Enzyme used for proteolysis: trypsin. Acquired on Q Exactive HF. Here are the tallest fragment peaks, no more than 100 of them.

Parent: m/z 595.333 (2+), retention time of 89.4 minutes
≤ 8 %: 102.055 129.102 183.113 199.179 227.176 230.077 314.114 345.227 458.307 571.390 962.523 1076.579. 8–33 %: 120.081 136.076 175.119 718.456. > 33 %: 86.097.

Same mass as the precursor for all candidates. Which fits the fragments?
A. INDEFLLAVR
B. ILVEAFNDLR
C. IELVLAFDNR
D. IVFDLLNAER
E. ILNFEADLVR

Final answer: A, INDEFLLAVR. b and y ion matches: 7 for A, 3 for B, 2 for C, 2 for D and 3 for E.

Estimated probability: 99%
Assigned peaks: 86.10 [L/I immonium], 102.06 [E immonium], 120.08 [F immonium], 175.12 [y1], 199.18 [int. LL-CO], 227.18 [int. LL], 230.08 [int. ND], 345.23 [y3], 458.31 [y4], 571.39 [y5], 718.46 [y6], 962.52 [y8], 1076.58 [y9]